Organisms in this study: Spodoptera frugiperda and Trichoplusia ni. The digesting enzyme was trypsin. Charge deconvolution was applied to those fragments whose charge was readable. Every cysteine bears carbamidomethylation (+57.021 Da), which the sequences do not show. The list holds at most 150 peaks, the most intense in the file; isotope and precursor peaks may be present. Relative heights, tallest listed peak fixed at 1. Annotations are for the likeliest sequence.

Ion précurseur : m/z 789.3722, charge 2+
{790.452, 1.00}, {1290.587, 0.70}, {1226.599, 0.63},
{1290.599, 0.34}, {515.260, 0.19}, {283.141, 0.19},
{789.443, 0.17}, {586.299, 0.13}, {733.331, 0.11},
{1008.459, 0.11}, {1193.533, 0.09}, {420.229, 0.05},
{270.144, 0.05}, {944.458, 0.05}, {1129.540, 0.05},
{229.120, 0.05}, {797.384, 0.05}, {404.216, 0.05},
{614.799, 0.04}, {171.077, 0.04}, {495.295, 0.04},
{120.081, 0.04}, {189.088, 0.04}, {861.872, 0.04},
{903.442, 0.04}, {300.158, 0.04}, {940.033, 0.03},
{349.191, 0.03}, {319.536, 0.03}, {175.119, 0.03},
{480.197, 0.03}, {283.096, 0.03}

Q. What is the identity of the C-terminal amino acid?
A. Arginine (R).

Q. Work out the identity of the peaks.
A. {"175.119": "y1", "515.260": "y5", "586.299": "y6", "733.331": "y7", "1008.459": "y9", "1193.533": "y11", "1290.587": "y12", "189.088": "b2", "944.458": "y9-64", "1129.540": "y11-64", "1226.599": "y12-64", "171.077": "b2-18", "270.144": "b3-18", "283.141": "internal PGQ", "120.081": "imm. F"}

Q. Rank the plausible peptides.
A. STVPGQFQM(ox)APGGER (99%)

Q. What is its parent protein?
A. Uncharacterized protein LOC113492280 (LOC113492280, A0A7E5VB63, Trichoplusia ni), residues 100 to 114.

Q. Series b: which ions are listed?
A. b2.